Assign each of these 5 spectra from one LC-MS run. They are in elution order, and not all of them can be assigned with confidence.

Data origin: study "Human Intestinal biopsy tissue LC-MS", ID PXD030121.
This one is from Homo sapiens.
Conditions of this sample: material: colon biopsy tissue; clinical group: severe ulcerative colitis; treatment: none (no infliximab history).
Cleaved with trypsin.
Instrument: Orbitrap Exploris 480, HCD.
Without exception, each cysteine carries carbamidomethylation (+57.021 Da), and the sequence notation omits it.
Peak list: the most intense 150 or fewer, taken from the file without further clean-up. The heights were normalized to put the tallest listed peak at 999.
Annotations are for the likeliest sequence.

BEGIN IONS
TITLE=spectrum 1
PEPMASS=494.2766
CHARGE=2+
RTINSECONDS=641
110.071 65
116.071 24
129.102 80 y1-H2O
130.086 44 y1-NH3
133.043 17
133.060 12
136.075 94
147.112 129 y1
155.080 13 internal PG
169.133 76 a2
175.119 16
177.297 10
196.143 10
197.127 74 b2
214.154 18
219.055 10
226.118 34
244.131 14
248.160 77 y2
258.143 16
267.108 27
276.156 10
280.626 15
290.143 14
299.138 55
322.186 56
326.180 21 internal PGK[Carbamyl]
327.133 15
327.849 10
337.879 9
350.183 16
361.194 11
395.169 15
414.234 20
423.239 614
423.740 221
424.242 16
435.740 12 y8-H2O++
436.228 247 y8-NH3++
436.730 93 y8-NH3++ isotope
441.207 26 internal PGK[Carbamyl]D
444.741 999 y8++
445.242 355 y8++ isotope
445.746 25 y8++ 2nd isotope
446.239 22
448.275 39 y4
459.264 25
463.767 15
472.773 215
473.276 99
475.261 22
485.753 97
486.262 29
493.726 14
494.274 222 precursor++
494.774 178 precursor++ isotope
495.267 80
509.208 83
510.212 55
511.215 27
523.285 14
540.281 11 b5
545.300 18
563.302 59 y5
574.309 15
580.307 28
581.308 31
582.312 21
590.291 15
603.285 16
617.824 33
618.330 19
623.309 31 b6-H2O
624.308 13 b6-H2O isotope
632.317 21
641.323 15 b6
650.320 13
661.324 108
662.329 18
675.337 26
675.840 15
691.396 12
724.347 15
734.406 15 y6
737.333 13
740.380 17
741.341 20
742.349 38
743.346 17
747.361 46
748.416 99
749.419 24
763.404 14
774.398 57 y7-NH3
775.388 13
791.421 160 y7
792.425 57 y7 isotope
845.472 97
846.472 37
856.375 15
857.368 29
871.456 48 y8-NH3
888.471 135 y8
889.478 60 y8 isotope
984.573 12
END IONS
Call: VPGK[Carbamyl]DTVTK, probability 75% or none of these, probability 25%

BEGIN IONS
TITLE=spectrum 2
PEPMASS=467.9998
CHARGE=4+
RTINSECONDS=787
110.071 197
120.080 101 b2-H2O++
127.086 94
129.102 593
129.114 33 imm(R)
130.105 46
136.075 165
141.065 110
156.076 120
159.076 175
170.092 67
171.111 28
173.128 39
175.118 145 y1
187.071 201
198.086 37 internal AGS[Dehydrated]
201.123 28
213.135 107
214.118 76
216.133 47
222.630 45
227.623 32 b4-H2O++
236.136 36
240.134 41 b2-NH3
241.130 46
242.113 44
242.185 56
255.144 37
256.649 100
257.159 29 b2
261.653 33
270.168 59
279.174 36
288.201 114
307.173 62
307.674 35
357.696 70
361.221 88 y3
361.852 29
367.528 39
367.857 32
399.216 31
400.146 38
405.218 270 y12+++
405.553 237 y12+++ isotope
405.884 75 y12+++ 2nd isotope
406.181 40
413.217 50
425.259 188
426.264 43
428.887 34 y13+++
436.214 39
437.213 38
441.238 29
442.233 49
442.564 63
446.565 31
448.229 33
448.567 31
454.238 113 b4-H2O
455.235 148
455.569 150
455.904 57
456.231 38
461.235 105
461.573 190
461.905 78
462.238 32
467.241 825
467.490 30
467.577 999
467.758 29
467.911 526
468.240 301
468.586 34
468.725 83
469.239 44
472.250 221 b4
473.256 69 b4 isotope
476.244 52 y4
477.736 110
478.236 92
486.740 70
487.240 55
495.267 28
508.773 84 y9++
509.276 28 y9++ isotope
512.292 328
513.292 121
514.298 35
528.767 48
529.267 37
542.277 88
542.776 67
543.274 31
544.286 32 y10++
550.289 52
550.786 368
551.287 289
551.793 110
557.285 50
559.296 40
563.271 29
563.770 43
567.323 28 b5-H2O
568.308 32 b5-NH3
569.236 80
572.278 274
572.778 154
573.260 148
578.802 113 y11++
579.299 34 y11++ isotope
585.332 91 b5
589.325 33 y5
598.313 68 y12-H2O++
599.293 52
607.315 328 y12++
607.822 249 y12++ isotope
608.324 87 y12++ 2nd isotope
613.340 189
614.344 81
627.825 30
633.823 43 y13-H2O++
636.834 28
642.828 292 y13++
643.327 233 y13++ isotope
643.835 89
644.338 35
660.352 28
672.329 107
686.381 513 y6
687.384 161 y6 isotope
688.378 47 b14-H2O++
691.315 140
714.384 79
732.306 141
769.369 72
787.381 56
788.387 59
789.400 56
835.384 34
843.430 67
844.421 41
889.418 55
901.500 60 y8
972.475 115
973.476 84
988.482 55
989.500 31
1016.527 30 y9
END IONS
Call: KQQSIAGS[Dehydrated]ADSKPIDVSR, probability 90%

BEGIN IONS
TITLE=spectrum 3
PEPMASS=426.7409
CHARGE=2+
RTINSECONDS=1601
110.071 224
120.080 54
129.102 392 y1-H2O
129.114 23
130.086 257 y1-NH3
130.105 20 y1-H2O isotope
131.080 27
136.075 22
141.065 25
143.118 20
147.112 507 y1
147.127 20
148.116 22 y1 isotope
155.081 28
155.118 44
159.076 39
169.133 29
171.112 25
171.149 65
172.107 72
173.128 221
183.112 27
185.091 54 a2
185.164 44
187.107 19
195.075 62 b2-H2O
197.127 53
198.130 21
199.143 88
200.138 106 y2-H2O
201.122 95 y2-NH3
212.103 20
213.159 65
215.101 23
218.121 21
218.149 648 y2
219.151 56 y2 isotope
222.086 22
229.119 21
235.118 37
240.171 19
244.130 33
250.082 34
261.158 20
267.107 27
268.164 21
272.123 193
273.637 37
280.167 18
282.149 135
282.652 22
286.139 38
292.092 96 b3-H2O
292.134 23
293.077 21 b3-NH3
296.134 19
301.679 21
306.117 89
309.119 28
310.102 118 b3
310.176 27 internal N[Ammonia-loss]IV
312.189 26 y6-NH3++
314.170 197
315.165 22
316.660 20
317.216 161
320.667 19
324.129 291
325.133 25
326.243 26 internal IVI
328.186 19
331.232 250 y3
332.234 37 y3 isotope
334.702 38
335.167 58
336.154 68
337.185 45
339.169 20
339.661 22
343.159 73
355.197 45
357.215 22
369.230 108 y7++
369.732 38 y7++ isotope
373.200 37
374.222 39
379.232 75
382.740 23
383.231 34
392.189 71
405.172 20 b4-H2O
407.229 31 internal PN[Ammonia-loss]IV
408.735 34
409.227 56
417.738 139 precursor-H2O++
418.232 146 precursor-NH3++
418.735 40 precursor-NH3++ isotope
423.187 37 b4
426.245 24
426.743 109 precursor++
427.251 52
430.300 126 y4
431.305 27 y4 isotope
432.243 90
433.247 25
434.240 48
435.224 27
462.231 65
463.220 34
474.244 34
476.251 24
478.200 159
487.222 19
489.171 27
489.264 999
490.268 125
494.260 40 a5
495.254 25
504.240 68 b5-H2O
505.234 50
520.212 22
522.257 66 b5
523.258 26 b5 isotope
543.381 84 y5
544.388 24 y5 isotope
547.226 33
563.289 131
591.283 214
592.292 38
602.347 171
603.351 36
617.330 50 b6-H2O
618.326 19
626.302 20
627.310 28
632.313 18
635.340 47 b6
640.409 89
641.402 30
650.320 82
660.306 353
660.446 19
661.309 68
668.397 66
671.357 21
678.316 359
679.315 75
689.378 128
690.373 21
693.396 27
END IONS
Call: DPN[Ammonia-loss]IVIAK, probability 40% or none of these, probability 60%

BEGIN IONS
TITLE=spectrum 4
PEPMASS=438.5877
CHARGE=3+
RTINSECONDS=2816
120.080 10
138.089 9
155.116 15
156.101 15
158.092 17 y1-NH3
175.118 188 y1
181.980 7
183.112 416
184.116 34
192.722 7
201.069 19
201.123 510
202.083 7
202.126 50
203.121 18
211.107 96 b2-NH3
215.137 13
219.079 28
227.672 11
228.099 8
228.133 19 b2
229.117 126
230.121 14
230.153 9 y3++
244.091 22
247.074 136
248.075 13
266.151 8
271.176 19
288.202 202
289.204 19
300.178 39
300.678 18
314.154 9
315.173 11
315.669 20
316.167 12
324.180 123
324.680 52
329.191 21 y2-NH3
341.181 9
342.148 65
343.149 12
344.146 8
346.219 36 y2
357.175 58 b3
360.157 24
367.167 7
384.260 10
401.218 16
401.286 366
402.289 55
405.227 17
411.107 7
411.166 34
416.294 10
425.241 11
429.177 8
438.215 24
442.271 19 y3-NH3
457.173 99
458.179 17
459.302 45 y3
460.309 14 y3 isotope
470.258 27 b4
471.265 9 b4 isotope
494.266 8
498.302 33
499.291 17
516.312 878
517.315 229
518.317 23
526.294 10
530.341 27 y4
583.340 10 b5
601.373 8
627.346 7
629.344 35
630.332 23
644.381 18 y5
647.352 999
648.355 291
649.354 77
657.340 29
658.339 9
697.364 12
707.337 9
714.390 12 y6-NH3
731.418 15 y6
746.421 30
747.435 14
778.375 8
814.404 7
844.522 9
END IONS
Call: INEILSNALK[Carbamyl]R, probability 40% or none of these, probability 60%

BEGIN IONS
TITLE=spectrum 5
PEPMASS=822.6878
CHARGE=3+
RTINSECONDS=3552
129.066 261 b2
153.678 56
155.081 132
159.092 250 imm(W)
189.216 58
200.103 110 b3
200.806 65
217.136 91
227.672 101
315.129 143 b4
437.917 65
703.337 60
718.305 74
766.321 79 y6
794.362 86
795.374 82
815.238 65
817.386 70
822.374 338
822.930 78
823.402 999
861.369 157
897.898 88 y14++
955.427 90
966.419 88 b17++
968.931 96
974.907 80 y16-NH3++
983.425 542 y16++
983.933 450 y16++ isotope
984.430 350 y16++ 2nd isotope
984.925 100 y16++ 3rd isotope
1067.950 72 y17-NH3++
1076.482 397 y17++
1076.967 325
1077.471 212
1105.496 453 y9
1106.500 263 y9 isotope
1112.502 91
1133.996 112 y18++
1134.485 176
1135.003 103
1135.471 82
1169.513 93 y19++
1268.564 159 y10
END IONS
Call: GAADWGNNFQHYPELCACLDK, probability 90%